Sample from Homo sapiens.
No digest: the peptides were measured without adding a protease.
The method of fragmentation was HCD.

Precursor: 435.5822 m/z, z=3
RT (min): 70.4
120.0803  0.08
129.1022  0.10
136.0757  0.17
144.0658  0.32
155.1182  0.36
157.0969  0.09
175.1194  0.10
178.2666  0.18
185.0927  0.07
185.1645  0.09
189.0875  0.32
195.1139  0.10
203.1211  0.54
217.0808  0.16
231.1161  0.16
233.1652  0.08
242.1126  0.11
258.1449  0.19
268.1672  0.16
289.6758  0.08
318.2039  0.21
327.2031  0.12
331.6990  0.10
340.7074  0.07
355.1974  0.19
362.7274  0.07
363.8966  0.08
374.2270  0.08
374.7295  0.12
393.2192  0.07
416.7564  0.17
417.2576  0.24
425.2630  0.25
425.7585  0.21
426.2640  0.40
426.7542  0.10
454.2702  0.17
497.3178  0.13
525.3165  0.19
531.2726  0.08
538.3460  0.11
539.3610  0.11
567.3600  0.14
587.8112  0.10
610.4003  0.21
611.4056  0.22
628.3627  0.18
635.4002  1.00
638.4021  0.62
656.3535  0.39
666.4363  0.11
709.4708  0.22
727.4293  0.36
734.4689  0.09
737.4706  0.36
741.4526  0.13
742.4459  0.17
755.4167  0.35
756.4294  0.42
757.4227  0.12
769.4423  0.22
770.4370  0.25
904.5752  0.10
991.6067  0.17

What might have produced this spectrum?
DTPSGLVPLHLR [99%]

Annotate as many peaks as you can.
y1 at 175.1194 | a2 at 189.0875 | b2 at 217.0808 | y5^2+ at 318.2039 | y3 at 425.2630 | y4 at 538.3460 | y5 at 635.4002 | y6 at 734.4689 | y8 at 904.5752 | y9 at 991.6067

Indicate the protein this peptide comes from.
SWI/SNF complex subunit SMARCC1 (SMARCC1, Q92922), residues 561 to 572.

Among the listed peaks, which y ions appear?
y1, y3, y4, y5, y6, y8 and y9.

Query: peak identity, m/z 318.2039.
That's y5^2+ at m/z 318.2039, in other words the last 5 residues (PLHLR), charge 2+.